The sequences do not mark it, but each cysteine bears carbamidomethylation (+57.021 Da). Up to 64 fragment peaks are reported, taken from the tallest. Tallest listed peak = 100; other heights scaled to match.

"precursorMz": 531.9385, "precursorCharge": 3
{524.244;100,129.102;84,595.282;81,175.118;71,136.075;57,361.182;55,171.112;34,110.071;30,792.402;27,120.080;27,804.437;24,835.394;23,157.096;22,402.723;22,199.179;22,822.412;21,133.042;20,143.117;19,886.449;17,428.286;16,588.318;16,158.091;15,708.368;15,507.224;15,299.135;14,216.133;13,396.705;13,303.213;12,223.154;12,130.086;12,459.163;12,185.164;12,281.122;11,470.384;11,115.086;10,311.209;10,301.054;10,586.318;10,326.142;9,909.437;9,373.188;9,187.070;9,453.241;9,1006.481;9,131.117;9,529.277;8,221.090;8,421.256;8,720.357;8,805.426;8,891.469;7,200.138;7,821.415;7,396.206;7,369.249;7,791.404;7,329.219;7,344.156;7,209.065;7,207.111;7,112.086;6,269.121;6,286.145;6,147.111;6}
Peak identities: 112.086: immonium R-NH3, 133.042: immonium C(cam), 136.075: immonium Y, 158.091: y1-NH3, 175.118: y1, 187.070: int(GE), 216.133: b2, 221.090: int(YG), 281.122: int(PSN-H2O), 286.145: b5-NH3++, 299.135: int(PSN), 311.209: b3-H2O, 329.219: b3, 344.156: y3-NH3, 361.182: y3, 373.188: int(LVC), 428.286: b4, 459.163: int(CPSN), 507.224: y4-NH3, 524.244: y4, 588.318: b5, 595.282: y5, 708.368: y6, 822.412: y7, 886.449: b8, 909.437: y8, 1006.481: y9
Top hit: SKLVCPSNLAYGER 0.99
Mods: only the fixed ones
Precursor error: -2.8 ppm
Share of listed intensity explained: 53%
Cleavages seen: 11 of 13
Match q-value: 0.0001
Protein match: Peptidyl-prolyl cis-trans isomerase (fkpA, A0A0K2GB55)
Precursor neutral mass: 1592.794 Da
Residues the ladder does not order: S1-K2, G12-E13

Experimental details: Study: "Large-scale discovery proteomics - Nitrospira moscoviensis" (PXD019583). Species of origin: Nitrospira moscoviensis. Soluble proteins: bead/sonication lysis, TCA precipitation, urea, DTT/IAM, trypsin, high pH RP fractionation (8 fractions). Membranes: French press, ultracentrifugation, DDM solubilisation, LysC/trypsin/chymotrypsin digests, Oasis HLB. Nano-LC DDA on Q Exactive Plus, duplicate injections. Recorded for this sample: run type: fraction series; strain: M-1; genome: NZ_CP011801.1; material: cells; medium: NOB mineral salts medium with nitrite; setting: membrane bioreactor, steady state; extract: soluble protein fraction, high pH reversed-phase fractionated; fraction: high pH fraction 4. Cleaved with trypsin.